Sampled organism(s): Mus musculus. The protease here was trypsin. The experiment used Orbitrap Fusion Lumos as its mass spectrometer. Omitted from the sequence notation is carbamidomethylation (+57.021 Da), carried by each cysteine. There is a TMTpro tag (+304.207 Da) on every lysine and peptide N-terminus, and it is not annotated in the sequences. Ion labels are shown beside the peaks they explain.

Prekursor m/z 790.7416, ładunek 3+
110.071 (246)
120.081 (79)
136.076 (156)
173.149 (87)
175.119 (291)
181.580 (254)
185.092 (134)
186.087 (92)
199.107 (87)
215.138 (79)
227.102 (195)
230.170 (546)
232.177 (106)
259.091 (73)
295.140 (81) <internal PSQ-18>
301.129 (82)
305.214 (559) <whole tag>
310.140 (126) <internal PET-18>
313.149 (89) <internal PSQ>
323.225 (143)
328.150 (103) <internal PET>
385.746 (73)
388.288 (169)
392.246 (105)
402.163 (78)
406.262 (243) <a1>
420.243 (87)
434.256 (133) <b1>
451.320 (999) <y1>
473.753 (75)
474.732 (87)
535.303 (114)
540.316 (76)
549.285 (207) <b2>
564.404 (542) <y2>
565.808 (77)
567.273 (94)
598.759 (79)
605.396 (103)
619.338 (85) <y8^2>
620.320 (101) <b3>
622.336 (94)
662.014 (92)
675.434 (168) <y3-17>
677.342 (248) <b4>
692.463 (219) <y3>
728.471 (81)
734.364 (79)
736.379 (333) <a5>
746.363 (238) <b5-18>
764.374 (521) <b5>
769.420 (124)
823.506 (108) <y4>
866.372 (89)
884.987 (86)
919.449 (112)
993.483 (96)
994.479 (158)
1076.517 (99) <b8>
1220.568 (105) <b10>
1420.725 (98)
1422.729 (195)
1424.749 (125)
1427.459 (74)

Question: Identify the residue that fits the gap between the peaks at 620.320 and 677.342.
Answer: Gap 57.022: glycine (G), residue mass 57.021.

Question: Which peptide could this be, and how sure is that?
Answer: EDAGSPSQGSPETMQLK
Match probability: 0.99